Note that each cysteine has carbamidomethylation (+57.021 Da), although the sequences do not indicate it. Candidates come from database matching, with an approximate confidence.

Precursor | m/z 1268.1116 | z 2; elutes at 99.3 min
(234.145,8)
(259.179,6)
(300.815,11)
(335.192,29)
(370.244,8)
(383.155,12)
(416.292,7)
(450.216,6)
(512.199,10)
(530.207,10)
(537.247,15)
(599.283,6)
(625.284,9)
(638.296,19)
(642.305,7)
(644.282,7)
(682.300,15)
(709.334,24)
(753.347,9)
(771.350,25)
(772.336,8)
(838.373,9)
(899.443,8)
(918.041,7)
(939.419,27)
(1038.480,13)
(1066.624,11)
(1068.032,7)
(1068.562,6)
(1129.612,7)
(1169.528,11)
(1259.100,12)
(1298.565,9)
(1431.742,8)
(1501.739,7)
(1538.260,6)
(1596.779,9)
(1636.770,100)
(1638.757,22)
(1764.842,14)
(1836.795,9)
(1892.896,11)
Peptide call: EVGDELGAKPQLEMVTEATSDTSK
Certainty: confident
Close rivals: -
PTMs: none
Molecular formula: C105H175N27O43S
Theoretical neutral mass: 2534.2058 Da
Explained intensity: 77%
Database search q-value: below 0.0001
Protein match: Lon protease homolog, mitochondrial (Lonp1, Q924S5)
Organism: Rattus norvegicus
Neutral mass: 2534.209 Da
Residues whose order the peaks leave open: E1-D4, G7-A8, P10-L12, S23-K24
Explained peaks: y2 = 234.145, y3 = 335.192, y4 = 450.216, y5 = 537.247, y6 = 638.296, y7 = 709.334, y8 = 838.373, y9 = 939.419, y10 = 1038.480, y11 = 1169.528, y12 = 1298.565, y15 = 1636.770, y16 = 1764.842, y18 = 1892.896, y20^2 = 1068.032, b5 = 530.207, b8 = 771.350, b9 = 899.443, b15 = 1596.779, b4-H2O = 383.155, b5-H2O = 512.199, b6-H2O = 625.284, b7-H2O = 682.300, b8-H2O = 753.347, prec-H2O^2 = 1259.100, int(LGAK) = 370.244, int(PQLEM) = 599.283

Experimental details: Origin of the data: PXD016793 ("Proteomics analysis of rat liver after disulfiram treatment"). The sample was prepared from Rattus norvegicus. Experimental condition: strain: Sprague-Dawley; material: liver; treatment: disulfiram; dose: 100 mg/kg body weight; medium: standard diet; time: 12 weeks. Proteins were subjected to digestion with trypsin. Mass spectrometer: Q Exactive. Fragmentation method: HCD.